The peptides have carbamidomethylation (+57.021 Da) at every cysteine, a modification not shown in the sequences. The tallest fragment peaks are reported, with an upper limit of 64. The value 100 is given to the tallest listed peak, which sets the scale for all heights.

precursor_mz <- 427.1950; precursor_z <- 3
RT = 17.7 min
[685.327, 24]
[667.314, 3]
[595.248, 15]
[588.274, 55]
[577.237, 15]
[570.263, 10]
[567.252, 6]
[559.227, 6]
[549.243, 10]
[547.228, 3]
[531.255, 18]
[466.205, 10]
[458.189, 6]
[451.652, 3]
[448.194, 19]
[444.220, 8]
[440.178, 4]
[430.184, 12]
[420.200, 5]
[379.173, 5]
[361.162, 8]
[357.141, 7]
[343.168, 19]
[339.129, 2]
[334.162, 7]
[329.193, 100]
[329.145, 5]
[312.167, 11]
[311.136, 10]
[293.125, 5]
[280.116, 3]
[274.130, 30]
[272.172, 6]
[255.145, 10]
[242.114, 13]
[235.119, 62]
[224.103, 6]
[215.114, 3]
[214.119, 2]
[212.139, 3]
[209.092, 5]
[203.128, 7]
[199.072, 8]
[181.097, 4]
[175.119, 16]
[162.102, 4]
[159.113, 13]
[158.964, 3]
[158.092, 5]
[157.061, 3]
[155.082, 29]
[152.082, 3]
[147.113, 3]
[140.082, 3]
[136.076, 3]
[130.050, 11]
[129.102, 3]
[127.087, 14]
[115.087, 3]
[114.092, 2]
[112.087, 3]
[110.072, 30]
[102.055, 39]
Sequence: HPGSSEPGSDGPR - very strong
Modified residues: none; Calculated mass: 1278.5589 Da; Precursor error: +3.3 ppm; Share of listed intensity explained: 81%; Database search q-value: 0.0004; Order not fixed by the main ion series: H1-P2, G3-S4
Fragment matches:
102.06: immonium E
110.07: immonium H
112.09: immonium R-NH3
127.09: internal-PG-CO
155.08: internal-PG
158.09: y_1-NH3
175.12: y_1
224.10: internal-PGS-H2O
235.12: b_2
242.11: internal-PGS
255.15: y_2-NH3
272.17: y_2
274.13: b_3-H2O
312.17: y_3-NH3
329.15: internal-PGSS
329.19: y_3
334.16: y_7-H2O²⁺
343.17: y_7²⁺
357.14: internal-PGSD
361.16: b_4-H2O
379.17: b_4
444.22: y_4
448.19: b_5-H2O
458.19: internal-PGSSE
466.21: b_5
531.26: y_5
567.25: a_6
570.26: y_6-H2O
577.24: b_6-H2O
588.27: y_6
595.25: b_6
667.31: y_7-H2O
685.33: y_7

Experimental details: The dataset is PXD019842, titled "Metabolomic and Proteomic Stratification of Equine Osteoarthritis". In terms of species, the sample is from Equus caballus. Enzymatic digestion was performed using trypsin. Acquisition instrument: Q Exactive.